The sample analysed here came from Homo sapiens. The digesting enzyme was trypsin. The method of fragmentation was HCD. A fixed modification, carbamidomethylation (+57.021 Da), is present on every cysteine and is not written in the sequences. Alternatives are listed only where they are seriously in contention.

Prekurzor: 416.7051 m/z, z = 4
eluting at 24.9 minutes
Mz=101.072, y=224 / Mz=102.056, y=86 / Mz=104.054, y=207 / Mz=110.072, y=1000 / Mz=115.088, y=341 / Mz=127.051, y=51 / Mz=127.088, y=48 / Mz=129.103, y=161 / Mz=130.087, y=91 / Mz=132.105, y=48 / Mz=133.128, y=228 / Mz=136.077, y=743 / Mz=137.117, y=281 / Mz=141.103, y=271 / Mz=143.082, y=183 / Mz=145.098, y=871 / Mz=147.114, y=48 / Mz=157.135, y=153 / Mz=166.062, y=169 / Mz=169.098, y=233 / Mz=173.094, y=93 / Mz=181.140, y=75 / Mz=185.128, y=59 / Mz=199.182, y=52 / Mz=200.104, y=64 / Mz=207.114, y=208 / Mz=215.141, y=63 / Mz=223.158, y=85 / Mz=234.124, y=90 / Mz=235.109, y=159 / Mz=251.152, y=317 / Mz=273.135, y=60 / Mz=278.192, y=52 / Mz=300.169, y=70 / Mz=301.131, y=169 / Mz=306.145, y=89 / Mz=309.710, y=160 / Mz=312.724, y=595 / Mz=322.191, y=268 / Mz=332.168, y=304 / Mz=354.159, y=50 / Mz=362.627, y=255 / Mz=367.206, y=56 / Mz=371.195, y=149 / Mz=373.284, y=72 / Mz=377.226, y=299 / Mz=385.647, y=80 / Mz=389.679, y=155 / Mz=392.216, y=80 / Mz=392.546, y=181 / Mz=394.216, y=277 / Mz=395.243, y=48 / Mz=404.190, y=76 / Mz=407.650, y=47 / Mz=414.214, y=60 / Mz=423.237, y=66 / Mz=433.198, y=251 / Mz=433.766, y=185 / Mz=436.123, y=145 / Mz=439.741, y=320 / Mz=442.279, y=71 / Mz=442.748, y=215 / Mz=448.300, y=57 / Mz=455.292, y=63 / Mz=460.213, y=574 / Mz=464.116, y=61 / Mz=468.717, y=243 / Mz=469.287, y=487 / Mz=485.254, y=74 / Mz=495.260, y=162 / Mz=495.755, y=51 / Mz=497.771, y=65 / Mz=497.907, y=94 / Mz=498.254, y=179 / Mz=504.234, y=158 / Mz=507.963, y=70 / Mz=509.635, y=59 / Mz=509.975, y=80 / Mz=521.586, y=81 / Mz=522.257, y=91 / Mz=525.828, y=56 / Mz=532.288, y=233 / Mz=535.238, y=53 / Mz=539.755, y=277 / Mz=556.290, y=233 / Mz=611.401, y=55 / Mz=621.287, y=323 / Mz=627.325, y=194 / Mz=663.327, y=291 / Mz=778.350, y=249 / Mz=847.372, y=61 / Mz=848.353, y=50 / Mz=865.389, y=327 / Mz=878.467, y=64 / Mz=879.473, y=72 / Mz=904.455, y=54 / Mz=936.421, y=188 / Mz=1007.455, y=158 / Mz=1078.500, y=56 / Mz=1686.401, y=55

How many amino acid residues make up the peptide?
15 amino acid residues.

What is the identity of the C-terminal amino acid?
Lysine, symbol K.

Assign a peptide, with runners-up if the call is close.
TALHYAAASDMDRNK - 99%

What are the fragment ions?
immonium H	110.07
a2	145.10
immonium Y	136.08
y12^3+	460.21
internal-AA-CO	115.09
y7	865.39
y11^2+	621.29
internal-LH	251.15
y5^2+	332.17
y5	663.33
y10^2+	539.76
internal-ALH	322.19
y7^2+	433.20
y6	778.35
y8^2+	468.72
y4	532.29
internal-YA-CO	207.11
immonium M	104.05
y8	936.42
internal-AA	143.08
internal-HY	301.13
y1-H2O	129.10
internal-YA	235.11
y9	1007.46
y9^2+	504.23
y6^2+	389.68
internal-AL-CO	157.14
y13^3+	497.91
b2	173.09
y1-NH3	130.09
internal-YAA	306.15
internal-LH-CO	223.16
y14^3+	521.59
internal-ALHY	485.25
b4	423.24
y7-H2O	847.37
internal-HY-CO	273.14
internal-LHY	414.21
internal-AL	185.13
y10	1078.50
y7-NH3	848.35
y1	147.11
a4	395.24

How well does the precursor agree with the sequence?
Using the theoretical m/z of 416.7019, one obtains an error of +7.7 ppm.

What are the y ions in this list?
y1, y4, y5, y6, y7, y8, y9, y10, y11, y12, y13 and y14.

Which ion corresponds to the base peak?
You are looking at immonium H at m/z 110.072, which corresponds to the immonium ion of histidine.